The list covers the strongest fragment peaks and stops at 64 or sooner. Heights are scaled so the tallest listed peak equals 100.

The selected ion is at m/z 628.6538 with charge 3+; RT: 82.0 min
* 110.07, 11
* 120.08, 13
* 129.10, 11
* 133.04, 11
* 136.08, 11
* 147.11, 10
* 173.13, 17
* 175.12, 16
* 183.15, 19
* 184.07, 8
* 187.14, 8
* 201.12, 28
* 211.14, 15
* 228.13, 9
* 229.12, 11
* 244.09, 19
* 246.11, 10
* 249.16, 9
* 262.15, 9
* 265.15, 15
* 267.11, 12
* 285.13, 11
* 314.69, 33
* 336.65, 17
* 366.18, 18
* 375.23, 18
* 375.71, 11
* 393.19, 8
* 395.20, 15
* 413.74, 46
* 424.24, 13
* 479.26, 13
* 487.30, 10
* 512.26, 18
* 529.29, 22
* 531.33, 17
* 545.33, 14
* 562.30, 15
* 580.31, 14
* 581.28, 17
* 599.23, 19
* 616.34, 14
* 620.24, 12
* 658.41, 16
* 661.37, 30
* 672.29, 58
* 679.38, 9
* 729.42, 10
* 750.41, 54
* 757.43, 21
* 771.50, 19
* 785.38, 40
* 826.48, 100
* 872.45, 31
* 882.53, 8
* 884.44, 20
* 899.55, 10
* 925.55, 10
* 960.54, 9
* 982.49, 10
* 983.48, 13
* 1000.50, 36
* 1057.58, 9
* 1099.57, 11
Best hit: HFLNC(+57.02)LVQDEPGVLSR - confident, 99%
Modified residues: carbamidomethylation on C5; Precursor error: +1.9 ppm; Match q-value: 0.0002; Source protein: Acetolactate synthase (A0A0F7SGD9); Location: 116-131; Species: Phaffia rhodozyma; Order not fixed by the main ion series: H1-F2, L3-N4, D9-E10, G12-V13
Peak annotations: [(110.07, "imm(H)"), (120.08, "imm(F)"), (133.04, "imm(C(cam))"), (175.12, "y1+"), (262.15, "y2+"), (285.13, "b2+"), (314.69, "y6++"), (336.65, "b5++"), (375.23, "y3+"), (393.19, "b6++"), (512.26, "b4+"), (531.33, "y5+"), (672.29, "b5+"), (785.38, "b6+"), (872.45, "y8+"), (884.44, "b7+"), (982.49, "y9-H2O+"), (983.48, "y9-NH3+"), (1000.50, "y9+"), (1099.57, "y10+")]

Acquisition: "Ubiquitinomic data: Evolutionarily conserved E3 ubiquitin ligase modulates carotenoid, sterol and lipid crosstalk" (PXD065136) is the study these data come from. Species: Phaffia rhodozyma. Conditions of this sample: strain: CBS 6938; material: cells; time: 12 h culture; extract: K-ε-GG ubiquitin remnant peptide enrichment. Proteins were digested with trypsin. Spectra were recorded on Q Exactive HF-X using HCD fragmentation.